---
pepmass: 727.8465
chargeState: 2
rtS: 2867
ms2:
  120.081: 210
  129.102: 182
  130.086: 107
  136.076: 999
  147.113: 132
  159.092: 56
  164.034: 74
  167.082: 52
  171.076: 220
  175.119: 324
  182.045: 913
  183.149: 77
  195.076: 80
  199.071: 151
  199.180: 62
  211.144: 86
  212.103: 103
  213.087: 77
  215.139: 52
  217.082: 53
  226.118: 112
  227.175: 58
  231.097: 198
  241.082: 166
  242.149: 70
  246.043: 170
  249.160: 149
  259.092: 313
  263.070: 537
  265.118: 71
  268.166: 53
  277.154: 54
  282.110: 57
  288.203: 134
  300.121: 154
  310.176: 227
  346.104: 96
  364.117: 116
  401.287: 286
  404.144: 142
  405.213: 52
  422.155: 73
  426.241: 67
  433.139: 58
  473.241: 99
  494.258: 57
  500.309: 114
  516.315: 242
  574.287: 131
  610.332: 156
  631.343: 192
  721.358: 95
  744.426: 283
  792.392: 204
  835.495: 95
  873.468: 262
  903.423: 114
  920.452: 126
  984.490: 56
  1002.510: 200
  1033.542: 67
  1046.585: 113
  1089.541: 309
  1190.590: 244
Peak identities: immonium F = 120.081, y(1)-H2O = 129.102, y(1)-NH3 = 130.086, immonium Y = 136.076, y(1) = 147.113, a(2) = 231.097, b(2)-H2O = 241.082, b(2) = 259.092, y(2) = 310.176, b(3)-H2O = 404.144, internal YLQ = 405.213, b(3) = 422.155, y(3) = 473.241, y(4) = 574.287, y(5) = 721.358, y(6) = 792.392, y(7)-NH3 = 903.423, y(7) = 920.452, y(8) = 1033.542
Assignment: EEYLQAFTYYK [99%]
Elemental formula: C70H95N13O21
Theoretical neutral mass: 1453.6765 Da
Precursor mass error: +1.3 ppm
Bond coverage: 9 of 10
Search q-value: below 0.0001
Observed mass: 1453.678 Da
Order not shown by the fragments: none

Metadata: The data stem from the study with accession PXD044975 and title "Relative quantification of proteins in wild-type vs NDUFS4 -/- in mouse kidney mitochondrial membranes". The sample derives from Mus musculus. Experimental condition: material: kidney mitochondrial membranes; genotype: wild type; health: healthy; time: age 4-5 weeks. Cleavage enzyme: trypsin. Fragment spectra were generated by HCD and measured on Q Exactive HF.